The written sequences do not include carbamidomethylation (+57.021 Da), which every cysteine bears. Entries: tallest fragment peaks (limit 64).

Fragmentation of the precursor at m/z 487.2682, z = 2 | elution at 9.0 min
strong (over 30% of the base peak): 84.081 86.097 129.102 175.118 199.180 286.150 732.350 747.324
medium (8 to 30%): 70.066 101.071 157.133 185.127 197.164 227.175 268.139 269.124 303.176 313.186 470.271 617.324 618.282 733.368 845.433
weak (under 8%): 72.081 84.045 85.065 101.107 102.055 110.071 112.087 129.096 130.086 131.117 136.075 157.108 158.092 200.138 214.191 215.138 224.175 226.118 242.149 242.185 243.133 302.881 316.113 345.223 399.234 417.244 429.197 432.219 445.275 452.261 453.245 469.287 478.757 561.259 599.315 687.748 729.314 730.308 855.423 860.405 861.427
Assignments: 175.118 y1 | 417.244 y3 | 617.324 y5 | 732.350 y6 | 845.433 y7 | 242.185 b2 | 157.108 y1-H2O | 158.092 y1-NH3 | 286.150 y2-H2O | 399.234 y3-H2O | 470.271 y4-H2O | 599.315 y5-H2O | 224.175 b2-H2O | 101.107 a1 | 214.191 a2 | 478.757 parent-NH3²⁺ | 157.133 int AL-CO | 185.127 int AL | 215.138 int LE-CO | 243.133 int LE | 316.113 int DEA | 429.197 int IDEA | 84.045 Imm-E-H2O | 84.081 Imm-K-NH3 | 86.097 Imm-L/I | 102.055 Imm-E | 112.087 Imm-R-NH3
Possible peptides:
  KIDEALER	98%
Mods: none
Formula: C41H72N12O15
Theoretical neutral mass: 972.5240 Da
Cleavages seen: 5 of 7
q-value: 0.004
Species: Mus musculus
Residues the ladder does not order: E4-A5, L6-E7

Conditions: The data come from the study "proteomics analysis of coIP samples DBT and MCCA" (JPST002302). Taxon: Mus musculus. Sample conditions: genotype: wild type; treatment: anti-MCCA antibody pull-down. For digestion, trypsin was used. Measured on Q Exactive (HCD).